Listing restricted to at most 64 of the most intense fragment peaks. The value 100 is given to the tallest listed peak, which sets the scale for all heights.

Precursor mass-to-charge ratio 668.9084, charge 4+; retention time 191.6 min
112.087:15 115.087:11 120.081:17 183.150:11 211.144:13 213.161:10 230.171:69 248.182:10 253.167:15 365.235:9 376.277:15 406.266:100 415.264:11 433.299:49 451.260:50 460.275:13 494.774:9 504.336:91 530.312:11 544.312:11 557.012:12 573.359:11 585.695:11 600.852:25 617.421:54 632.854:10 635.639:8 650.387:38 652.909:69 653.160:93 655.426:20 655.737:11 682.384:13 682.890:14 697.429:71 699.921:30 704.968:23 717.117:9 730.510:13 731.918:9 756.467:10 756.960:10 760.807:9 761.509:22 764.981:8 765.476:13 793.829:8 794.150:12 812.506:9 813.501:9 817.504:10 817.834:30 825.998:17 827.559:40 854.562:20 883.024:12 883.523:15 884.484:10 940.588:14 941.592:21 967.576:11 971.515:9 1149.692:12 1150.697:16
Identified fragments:
376.277 → y1+ +K[TMT6plex]
433.299 → y2+ +G
504.336 → y3+ +A
617.421 → y4+ +I
730.510 → y5+ +L
827.559 → y6+ +P
941.592 → y7+ +N
655.426 → y10++ +VLR
704.968 → y11++ +V
761.509 → y12++ +I
854.562 → y14++ +SV
940.588 → y16++ +GD
717.117 → y18+++ +LR
632.854 → b9++
682.384 → b10++ +V
731.918 → b11++ +V
460.275 → b2-CH4SO+
573.359 → b3-CH4SO+
652.909 → precursor-CH4SO++++
112.087 → imm R-NH3
120.081 → imm F
230.171 → cleaved tag
653.160 → precursor-CH4SO++++ isotope
682.890 → b10++ isotope
Match: [TMT6plex]-M[Oxidation]FLRGDSVIVVLRNPLIAGK[TMT6plex]
Assignment confidence: confident
Mods: a TMT 6/10/11-plex tag on the N-terminus, oxidation on M1 and a TMT 6/10/11-plex tag on K20 | Elemental formula: C116[13C]8H212N30[15N]2O30S | Calculated monoisotopic mass: 2671.5977 Da | Precursor error: +2.5 ppm | Matched intensity: 51% | Protein: Small nuclear ribonucleoprotein Sm D2 (Snrpd2, P62317) | Organism: Mus musculus | Precursor neutral mass: 2671.604 Da

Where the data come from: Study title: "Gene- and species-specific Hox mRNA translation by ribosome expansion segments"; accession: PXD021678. Source species: Mus musculus. Proteins were proteolysed with trypsin. Instrument = LTQ Orbitrap Elite; fragmentation = HCD.